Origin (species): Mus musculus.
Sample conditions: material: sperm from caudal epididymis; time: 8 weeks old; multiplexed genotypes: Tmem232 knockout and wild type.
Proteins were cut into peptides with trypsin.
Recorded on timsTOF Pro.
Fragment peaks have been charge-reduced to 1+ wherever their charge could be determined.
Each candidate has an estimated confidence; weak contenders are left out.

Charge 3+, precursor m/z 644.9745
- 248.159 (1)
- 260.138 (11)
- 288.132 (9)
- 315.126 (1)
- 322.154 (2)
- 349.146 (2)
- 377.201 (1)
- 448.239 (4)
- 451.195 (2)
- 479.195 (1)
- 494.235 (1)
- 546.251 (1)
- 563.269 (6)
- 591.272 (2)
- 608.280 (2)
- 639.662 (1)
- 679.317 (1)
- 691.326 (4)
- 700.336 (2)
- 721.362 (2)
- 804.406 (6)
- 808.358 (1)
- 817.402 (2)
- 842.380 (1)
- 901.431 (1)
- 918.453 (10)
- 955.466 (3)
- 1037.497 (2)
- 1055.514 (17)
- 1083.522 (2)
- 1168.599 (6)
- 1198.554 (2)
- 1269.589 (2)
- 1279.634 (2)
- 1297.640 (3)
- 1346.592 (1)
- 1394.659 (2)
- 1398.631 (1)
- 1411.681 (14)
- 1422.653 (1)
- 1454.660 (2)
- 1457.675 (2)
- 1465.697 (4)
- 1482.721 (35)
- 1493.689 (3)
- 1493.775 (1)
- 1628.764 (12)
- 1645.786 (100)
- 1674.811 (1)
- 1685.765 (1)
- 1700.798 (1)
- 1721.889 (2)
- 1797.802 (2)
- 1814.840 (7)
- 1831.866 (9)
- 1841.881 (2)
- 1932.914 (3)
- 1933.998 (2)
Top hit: TWYANEIHNLQDAETK (firm)
Modified residues: none
Monoisotopic mass: 1931.9014 Da
Matched intensity: 84%
Backbone bonds with an ion: 14 of 15
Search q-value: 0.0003
Measured neutral mass: 1931.902 Da
Peak assignments:
- y_14, 1645.79
- y_13, 1482.72
- y_9, 1055.51
- y_12, 1411.68
- y_14-NH3, 1628.76
- a_2, 260.14
- y_8, 918.45
- y_15, 1831.87
- b_2, 288.13
- y_15-NH3, 1814.84
- y_5, 563.27
- y_7, 804.41
- y_10, 1168.60
- y_6, 691.33
- y_13-NH3, 1465.70
- y_4, 448.24
- y_11, 1297.64
- prec, 1932.91
- b_3, 451.20
- y_12-NH3, 1394.66
- y_11-H2O, 1279.63
- y_9-H2O, 1037.50
- y_2, 248.16
- y_8-NH3, 901.43
- b_14, 1685.77
- int(NEIH), 494.24
- y_3, 377.20